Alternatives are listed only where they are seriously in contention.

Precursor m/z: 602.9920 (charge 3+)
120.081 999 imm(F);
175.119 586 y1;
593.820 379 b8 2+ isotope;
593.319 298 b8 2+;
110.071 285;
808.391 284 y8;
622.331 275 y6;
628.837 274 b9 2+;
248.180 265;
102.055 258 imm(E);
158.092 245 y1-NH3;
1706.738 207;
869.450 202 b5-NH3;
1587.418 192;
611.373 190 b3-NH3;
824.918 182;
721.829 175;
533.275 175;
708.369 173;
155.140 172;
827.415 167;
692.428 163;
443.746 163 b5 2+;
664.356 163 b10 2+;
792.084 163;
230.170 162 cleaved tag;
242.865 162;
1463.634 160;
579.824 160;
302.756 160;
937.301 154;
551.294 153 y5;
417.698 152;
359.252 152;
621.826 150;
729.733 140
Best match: (+229.16)-ELREELGEAASAFR
Chance of being right: 0.90
Next best: -
Modified residues: a TMT 6/10/11-plex tag on the N-terminus | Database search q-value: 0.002 | Source protein: U8 snoRNA-decapping enzyme (NUDT16, G1SEE8) | Protein positions: 76-89 | Species: Oryctolagus cuniculus | Neutral mass: 1805.954 Da

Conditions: The specimen is from Oryctolagus cuniculus. Conditions of this sample: strain: New Zealand White; material: left ventricular myocardium; tmt channels: daunorubicin-treated and saline control, 3 animals each. The enzyme used for digestion was trypsin. MS2 spectra: HCD, acquired on Q Exactive.